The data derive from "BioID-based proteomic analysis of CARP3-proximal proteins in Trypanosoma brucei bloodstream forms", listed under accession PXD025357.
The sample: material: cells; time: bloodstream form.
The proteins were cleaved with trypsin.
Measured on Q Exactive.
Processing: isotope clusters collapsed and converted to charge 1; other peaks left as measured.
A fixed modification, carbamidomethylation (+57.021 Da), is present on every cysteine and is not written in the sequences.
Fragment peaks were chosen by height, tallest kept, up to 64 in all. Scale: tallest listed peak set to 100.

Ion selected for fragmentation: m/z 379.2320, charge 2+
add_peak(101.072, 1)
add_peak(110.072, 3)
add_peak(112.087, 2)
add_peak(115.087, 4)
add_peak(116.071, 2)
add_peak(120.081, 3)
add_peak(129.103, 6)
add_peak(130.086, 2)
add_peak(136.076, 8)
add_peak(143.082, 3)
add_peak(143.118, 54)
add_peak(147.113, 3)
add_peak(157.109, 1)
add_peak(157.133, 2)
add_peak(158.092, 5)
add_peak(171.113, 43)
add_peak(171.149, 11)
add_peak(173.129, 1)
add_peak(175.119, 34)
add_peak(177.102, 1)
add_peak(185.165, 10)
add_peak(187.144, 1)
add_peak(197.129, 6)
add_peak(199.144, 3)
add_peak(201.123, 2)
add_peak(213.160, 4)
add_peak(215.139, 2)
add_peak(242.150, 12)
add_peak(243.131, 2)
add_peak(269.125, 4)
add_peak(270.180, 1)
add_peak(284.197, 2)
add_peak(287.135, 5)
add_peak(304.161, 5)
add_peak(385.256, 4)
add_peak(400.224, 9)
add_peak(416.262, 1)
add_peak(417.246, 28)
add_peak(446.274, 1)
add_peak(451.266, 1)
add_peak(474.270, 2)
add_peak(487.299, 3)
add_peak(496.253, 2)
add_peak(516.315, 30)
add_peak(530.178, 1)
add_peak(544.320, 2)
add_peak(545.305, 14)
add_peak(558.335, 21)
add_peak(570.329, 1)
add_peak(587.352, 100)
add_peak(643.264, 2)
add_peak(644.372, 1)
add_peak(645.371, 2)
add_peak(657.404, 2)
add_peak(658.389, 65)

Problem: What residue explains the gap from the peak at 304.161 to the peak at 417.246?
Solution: Observed 113.085, residue mass 113.084, matched to leucine or isoleucine (L/I).

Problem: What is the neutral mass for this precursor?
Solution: A neutral mass of 756.449 Da follows from (m/z − 1.00728) × 2.

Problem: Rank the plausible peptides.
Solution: {"VAAVIER": "secure"}

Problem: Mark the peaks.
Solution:
mz,ion
112.09,immonium R-NH3
115.09,int(AA-CO)
143.08,int(AA)
143.12,a2
157.11,y1-H2O
158.09,y1-NH3
171.11,b2
175.12,y1
185.17,int(VI-CO)
213.16,int(VI)
242.15,b3
284.20,int(AVI)
287.14,y2-NH3
304.16,y2
400.22,y3-NH3
417.25,y3
516.32,y4
570.33,y5-NH3
587.35,y5
658.39,y6

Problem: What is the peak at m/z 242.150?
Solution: The peak at m/z 242.150 is b3: the first 3 residues (VAA), charge 1+.

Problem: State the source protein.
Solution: 60S ribosomal protein L5, putative (Tb09.244.2730, Q38CY8), residues 296 to 302.